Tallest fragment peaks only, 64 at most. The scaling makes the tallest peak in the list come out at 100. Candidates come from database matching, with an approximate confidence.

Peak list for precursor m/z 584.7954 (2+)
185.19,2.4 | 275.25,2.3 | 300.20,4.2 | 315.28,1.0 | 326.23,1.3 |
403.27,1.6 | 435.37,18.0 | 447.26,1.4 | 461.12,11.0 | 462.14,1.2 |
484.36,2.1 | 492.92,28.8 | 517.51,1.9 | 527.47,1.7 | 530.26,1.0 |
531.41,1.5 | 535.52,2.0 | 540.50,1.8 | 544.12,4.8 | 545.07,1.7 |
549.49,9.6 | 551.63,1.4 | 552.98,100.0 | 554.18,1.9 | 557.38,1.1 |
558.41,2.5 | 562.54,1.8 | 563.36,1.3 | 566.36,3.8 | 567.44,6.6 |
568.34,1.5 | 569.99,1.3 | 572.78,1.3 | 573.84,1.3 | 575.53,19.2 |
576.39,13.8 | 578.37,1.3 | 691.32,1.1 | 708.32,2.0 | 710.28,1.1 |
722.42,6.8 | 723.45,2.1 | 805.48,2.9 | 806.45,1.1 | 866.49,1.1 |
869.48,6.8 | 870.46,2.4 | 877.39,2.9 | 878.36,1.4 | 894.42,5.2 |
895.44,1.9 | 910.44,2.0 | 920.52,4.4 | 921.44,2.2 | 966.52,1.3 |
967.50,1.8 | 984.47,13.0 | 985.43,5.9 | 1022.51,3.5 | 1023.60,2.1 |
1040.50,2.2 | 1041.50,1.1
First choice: ALDM(+15.99)FNWKK 0.99
Modifications: oxidation on M4
Precursor error: +1.4 ppm
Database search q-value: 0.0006
Residues the ladder does not order: F5-W7
Annotated peaks: b2 (185.19); y2 (275.25); b3 (300.20); y6^2+ (435.37); y7^2+ (492.92); y8^2+ (549.49); y4-17 (558.41); a5 (566.36); y5 (722.42); y5 13C (723.45); y6 (869.48); y6 13C (870.46); b7-17 (877.39); b7-17 13C (878.36); b7 (894.42); b7 13C (895.44); y7 (984.47); y7 13C (985.43); b8 (1022.51); b8 13C (1023.60)

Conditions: Sample conditions: run type: standard; material: synthetic tryptic peptide pool. The instrument was Orbitrap Fusion ETD, and the fragmentation method was CID. The fragment scans are low resolution (about ±0.5 m/z). The sample consists of synthetic peptides.